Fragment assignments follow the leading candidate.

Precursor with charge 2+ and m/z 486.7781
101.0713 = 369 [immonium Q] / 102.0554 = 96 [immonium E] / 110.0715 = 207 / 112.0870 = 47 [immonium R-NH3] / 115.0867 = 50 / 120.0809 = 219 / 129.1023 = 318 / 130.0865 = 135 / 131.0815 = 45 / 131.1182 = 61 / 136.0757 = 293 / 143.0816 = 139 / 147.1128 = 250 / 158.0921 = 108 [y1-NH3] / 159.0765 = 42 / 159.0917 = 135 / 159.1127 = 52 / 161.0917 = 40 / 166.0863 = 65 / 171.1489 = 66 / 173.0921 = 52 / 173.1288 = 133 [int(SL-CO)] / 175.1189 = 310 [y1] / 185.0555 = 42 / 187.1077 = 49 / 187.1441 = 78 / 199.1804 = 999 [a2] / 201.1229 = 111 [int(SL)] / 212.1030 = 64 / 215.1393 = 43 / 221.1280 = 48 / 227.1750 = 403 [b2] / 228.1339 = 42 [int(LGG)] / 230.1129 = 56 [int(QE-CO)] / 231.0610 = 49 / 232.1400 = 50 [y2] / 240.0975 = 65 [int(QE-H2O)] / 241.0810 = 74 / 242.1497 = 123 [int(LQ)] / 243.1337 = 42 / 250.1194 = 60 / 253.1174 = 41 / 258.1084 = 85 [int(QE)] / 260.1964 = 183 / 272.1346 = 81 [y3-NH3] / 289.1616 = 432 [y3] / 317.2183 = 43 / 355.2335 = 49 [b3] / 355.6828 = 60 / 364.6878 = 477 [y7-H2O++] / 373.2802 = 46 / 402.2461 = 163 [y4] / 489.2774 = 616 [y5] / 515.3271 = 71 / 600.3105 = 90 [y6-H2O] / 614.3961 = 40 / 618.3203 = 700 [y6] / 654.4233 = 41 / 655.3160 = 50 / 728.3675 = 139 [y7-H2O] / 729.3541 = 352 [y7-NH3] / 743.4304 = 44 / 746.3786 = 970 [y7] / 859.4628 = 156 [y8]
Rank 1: LLQESLGGR
Assignment confidence: 99%
Molecular formula: C41H73N13O14
Matched intensity: 68%
Bond coverage: 8 of 8
From protein: Kinesin-like protein Klp61F (Klp61F, P46863)
Position in protein: 316-324
Taxon: Drosophila melanogaster
Precursor neutral mass: 971.542 Da
Order not fixed by the main ion series: none

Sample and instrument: Organism: Drosophila melanogaster. Digestion was done with trypsin. Measured on Q Exactive (HCD).